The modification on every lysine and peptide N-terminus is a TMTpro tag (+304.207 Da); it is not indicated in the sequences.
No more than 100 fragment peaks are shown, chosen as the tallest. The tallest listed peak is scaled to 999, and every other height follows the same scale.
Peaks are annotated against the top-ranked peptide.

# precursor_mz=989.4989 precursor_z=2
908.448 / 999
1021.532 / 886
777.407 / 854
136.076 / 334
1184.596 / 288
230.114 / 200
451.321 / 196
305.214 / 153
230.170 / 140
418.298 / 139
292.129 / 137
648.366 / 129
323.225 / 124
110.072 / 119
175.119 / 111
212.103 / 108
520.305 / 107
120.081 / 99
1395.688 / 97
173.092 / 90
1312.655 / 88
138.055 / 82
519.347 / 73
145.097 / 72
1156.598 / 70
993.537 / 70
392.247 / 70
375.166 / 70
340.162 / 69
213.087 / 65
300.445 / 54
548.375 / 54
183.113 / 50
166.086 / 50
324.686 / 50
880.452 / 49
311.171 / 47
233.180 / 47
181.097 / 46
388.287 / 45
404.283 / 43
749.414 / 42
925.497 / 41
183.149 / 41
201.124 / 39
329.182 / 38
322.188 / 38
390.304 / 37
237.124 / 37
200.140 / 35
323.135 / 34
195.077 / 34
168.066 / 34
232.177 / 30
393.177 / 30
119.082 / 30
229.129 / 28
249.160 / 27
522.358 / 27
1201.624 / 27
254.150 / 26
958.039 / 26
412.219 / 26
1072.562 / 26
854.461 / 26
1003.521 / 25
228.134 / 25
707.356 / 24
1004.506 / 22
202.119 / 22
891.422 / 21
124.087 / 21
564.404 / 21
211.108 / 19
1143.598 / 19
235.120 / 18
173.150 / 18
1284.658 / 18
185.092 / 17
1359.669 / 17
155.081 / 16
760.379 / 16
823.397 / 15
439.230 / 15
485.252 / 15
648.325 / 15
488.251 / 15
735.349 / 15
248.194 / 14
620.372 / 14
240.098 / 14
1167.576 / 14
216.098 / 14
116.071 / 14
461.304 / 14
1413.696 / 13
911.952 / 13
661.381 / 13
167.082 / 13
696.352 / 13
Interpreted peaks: 120.081: immonium F, 136.076: immonium Y, 145.097: TA-28 internal, 155.081: TA-18 internal, 166.086: y1, 173.092: TA internal, 183.113: VT-18 internal, 200.140: QV-28 internal, 201.124: VT internal, 202.119: QT-28 internal, 212.103: QT-18 internal, 228.134: QV internal, 230.114: QT internal, 237.124: y2, 292.129: YQ internal, 305.214: intact tag, 311.171: TQV-18 internal, 329.182: TQV internal, 375.166: YQT-18 internal, 392.247: b1, 393.177: YQT internal, 520.305: b2, 620.372: a3, 648.366: b3, 749.414: a4, 760.379: b4-17, 777.407: b4, 880.452: a5, 891.422: b5-17, 908.448: b5, 993.537: a6, 1003.521: b6-18, 1004.506: b6-17, 1021.532: b6, 1156.598: a7, 1167.576: b7-17, 1184.596: b7, 1284.658: a8, 1312.655: b8, 1395.688: b9-18, 1413.696: b9
Putative IDs: {"SQQEMLYQTQVTAF": "99%"}
Calculated mass: 1976.9838 Da
Precursor mass error: -0.3 ppm
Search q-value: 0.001
Organism: Homo sapiens
Precursor neutral mass: 1976.983 Da
Peptide ends: one end was not made by the enzyme
Order taken from the database: Q10-T12

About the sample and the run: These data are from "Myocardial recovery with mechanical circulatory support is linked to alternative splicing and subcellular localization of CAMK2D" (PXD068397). Organism(s): Homo sapiens. Heart tissue reduced/alkylated (TCEP, chloroacetamide), SP3 Lys-C/trypsin digestion, TiO2 then Fe-NTA phosphopeptide enrichment, TMTpro labelling, high-pH reversed-phase fractionation into 12 fractions, nanoLC C18 on Q Exactive HF-X, DDA top15 HCD. The enzyme used for digestion was trypsin. Recorded on Q Exactive HF-X. Fragment m/z values are singly charged equivalents where a charge could be assigned, and as recorded otherwise.